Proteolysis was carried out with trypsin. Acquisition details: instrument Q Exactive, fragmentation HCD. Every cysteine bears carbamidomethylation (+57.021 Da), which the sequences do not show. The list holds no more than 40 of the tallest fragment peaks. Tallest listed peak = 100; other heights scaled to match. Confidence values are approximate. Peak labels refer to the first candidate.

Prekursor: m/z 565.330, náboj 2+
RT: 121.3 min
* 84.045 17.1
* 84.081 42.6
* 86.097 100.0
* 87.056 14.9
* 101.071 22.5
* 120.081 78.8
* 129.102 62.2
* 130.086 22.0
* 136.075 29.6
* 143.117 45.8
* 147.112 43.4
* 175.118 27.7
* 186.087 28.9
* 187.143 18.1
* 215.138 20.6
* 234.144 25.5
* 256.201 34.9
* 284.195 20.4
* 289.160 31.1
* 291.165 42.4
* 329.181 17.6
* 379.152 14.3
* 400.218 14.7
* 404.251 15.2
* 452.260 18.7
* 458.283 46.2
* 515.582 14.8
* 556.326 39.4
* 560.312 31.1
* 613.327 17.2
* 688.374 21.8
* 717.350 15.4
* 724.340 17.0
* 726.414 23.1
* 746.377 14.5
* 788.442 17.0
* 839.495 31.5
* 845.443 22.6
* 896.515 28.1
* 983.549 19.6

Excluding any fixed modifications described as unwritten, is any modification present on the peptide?
No, none.

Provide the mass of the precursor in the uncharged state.
Neutral mass: 1128.645 Da; formula: (m/z − 1.00728) × 2.

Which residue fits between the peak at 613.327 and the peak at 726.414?
A gap of 113.087 fits leucine or isoleucine (L/I), residue mass 113.084.

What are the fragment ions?
147.112 (y1); 234.144 (y2); 291.165 (y3); 404.251 (y4); 458.283 (y8^2+); 613.327 (b5); 726.414 (b6); 839.495 (b7); 896.515 (b8); 983.549 (b9); 129.102 (y1-H2O); 130.086 (y1-NH3); 556.326 (parent-H2O^2+); 284.195 (int LLG); 84.045 (imm E-H2O); 84.081 (imm K-NH3); 86.097 (imm L/I)

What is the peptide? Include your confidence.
{"VDRLELLGSK": 0.99}

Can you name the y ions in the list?
y1, y2, y3, y4 and y8.